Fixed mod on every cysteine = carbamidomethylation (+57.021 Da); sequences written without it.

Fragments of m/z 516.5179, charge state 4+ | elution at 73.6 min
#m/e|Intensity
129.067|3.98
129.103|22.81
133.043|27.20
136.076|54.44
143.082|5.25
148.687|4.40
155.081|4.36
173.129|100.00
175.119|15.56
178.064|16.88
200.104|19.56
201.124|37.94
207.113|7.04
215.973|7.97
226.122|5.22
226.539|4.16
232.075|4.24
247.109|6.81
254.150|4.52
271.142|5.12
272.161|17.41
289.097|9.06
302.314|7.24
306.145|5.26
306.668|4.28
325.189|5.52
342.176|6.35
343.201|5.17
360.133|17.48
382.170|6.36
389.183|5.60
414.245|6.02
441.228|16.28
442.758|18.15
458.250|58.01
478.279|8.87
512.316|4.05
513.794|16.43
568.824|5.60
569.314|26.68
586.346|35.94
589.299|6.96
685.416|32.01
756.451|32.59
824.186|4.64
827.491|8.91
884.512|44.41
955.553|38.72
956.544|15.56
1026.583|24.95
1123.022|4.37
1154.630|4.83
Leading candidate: SLAAYTAACQAAGAAVKPWR
Certainty: secure
Modified residues: only the fixed ones
Elemental formula: C91H143N27O26S
Calculated mass: 2062.0418 Da
Share of listed intensity explained: 83%
Bond coverage: 13 of 19
Neutral mass: 2062.042 Da
Residues the ladder does not order: S1-L2, Y5-C9, P18-W19
Explained peaks:
m/z 175.119: y1
m/z 458.250: y3
m/z 586.346: y4
m/z 685.416: y5
m/z 756.451: y6
m/z 827.491: y7
m/z 414.245: y7(2+)
m/z 884.512: y8
m/z 442.758: y8(2+)
m/z 955.553: y9
m/z 478.279: y9(2+)
m/z 1026.583: y10
m/z 513.794: y10(2+)
m/z 1154.630: y11
m/z 201.124: b2
m/z 272.161: b3
m/z 343.201: b4
m/z 441.228: y3-NH3
m/z 569.314: y4-NH3
m/z 254.150: b3-H2O
m/z 325.189: b4-H2O
m/z 589.299: b6-H2O
m/z 173.129: a2
m/z 129.067: int AG
m/z 143.082: int AA
m/z 200.104: int QA
m/z 232.075: int AC
m/z 271.142: int QAA
m/z 289.097: int CQ
m/z 306.145: int AAY
m/z 360.133: int ACQ
m/z 133.043: imm(C(cam))
m/z 136.076: imm(Y)

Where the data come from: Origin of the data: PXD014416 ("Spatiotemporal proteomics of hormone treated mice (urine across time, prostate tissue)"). Taxon: Mus musculus. A mouse model of hormone-induced urinary dysfunction (bladder outlet obstruction) was studied by label-free proteomics. Urine was collected from the same mice before and after 2, 4 and 8 weeks of hormone pellet treatment, and prostate tissue from treated and untreated mice was collected after 8 weeks. Urine: 3 kDa filter, urea in-solution trypsin digestion, C18 desalting. Prostate: SDS/deoxycholate homogenization, 30 kDa filter-aided trypsin digestion, SCX and C18 cleanup. NanoLC C18, Q Exactive HF, top-15 DDA HCD, label-free. The protease here was trypsin. Spectra were acquired by HCD fragmentation.